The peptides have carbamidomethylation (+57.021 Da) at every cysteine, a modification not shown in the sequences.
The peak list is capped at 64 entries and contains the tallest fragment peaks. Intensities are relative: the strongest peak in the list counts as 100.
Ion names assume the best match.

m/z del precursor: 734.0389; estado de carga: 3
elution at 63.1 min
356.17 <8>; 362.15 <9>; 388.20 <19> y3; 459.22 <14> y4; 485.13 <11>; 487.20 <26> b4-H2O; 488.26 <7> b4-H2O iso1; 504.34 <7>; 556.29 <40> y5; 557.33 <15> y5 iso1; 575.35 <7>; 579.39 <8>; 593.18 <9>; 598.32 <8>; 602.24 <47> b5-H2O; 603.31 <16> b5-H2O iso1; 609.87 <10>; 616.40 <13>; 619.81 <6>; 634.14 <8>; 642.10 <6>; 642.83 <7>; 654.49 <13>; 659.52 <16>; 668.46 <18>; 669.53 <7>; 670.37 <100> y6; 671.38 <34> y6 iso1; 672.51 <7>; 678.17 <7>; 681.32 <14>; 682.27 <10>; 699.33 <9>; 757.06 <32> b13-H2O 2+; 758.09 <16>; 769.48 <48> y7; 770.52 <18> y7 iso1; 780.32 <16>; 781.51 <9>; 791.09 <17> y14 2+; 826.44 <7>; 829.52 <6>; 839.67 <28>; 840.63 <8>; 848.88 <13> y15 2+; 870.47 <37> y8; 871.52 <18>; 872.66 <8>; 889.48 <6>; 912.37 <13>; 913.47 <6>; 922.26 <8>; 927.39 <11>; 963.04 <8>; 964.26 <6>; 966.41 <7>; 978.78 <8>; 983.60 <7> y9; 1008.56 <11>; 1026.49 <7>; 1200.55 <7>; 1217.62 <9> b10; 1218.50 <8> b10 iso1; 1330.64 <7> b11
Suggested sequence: EEFVDLPEEELTVNPALQK [99%]
Modifications: none; Molecular formula: C98H154N22O35; Theoretical neutral mass: 2199.0947 Da; Precursor error: +0.1 ppm; Matched intensity: 54%; Bonds covered: 9 of 18; From protein: Flagellar attachment zone protein 1 conserved domain-containing protein (TCDM_05004, V5AZQ0); Protein's organism: Trypanosoma cruzi; Order taken from the database: E1-V4, L6-E10, L17-K19

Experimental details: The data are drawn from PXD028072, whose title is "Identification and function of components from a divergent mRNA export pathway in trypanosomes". This sample is of Trypanosoma cruzi Dm28c origin. Sample conditions: strain: Dm28c; genotype: wild type. The protease used was trypsin. Instrument used: LTQ Orbitrap XL ETD. Low-resolution MS/MS; allow 0.5 m/z on fragment masses.